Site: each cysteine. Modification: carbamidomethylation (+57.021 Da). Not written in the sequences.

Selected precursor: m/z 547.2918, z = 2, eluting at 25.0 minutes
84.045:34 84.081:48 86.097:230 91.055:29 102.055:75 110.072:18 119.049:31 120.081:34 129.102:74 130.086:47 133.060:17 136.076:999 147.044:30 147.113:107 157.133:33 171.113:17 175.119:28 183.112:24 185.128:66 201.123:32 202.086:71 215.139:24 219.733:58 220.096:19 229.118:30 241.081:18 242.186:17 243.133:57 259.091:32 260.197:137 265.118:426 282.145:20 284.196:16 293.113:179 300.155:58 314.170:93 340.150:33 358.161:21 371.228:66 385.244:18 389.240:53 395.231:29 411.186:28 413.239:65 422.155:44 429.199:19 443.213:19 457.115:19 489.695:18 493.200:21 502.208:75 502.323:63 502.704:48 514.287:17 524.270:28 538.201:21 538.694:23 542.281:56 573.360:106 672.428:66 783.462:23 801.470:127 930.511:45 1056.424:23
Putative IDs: {"YEEVALEIK": "99%"}
Chemical formula: C50H80N10O17; Calculated mass: 1092.5703 Da; Precursor error: -1.1 ppm; Matched intensity: 82%; Bonds covered: 8 of 8; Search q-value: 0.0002; Source protein: Glyceraldehyde-3-phosphate dehydrogenase (PF3D7_1462800, Q8IKK7); Taxon: Plasmodium falciparum; Observed mass: 1092.569 Da; Order taken from the database: none
Interpreted peaks: 84.045 is E-H2O immonium, 84.081 is K-NH3 immonium, 86.097 is L/I immonium, 102.055 is E immonium, 129.102 is y1-H2O, 130.086 is y1-NH3, 136.076 is Y immonium, 147.113 is y1, 157.133 is internal AL-CO, 171.113 is internal VA, 185.128 is internal AL, 201.123 is internal EV-CO, 215.139 is internal LE-CO, 229.118 is internal EV, 241.081 is internal EE-H2O, 242.186 is y2-H2O, 243.133 is internal LE, 259.091 is internal EE, 260.197 is y2, 265.118 is a2, 282.145 is internal EVA-H2O, 284.196 is internal VAL, 293.113 is b2, 300.155 is internal EVA, 314.170 is internal ALE, 340.150 is internal EEV-H2O, 358.161 is internal EEV, 371.228 is y3-H2O, 389.240 is y3, 413.239 is internal EVAL, 422.155 is b3, 429.199 is internal EEVA, 502.323 is y4, 573.360 is y5, 672.428 is y6, 783.462 is y7-H2O, 801.470 is y7, 930.511 is y8

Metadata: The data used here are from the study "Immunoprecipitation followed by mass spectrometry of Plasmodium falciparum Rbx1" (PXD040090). Material from Plasmodium falciparum 3D7 was analysed. The enzyme used for digestion was trypsin. Measured on Q Exactive HF (HCD).